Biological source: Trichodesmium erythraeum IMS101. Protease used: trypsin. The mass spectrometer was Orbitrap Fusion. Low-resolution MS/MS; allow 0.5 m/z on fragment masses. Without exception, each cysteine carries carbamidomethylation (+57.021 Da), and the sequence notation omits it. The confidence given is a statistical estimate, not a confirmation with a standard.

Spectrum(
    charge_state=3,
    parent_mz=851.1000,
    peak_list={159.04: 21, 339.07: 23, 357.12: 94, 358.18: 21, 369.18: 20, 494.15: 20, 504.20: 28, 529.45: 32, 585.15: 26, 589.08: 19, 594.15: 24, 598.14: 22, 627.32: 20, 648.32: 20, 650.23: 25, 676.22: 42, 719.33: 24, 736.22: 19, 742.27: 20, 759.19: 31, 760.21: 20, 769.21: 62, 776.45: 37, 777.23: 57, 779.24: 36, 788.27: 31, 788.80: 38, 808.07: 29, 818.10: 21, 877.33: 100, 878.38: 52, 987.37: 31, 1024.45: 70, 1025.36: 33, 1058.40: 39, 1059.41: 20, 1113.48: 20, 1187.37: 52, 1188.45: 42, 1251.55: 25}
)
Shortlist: {"NSSYHSTPLAELNLFGTSQFPLK": "99%"}
PTMs: none
Chemical formula: C116H175N29O36
Calculated monoisotopic mass: 2550.2755 Da
Share of listed intensity explained: 64%
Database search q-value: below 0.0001
Organism: Trichodesmium erythraeum
Fragment ions: y3 357.12, y4 504.20, y6 719.33, y8 877.33, y9 1024.45, y11 1251.55, b5 589.08, b6 676.22, b7 777.23, b9 987.37, b9²⁺ 494.15, b10 1058.40, b11 1187.37, b11²⁺ 594.15, b7-H2O 759.19, b11-H2O²⁺ 585.15, b6²⁺ or y3-H2O 339.07, y3+i 358.18, y8+i 878.38, y9+i 1025.36, b10+i 1059.41, b11+i 1188.45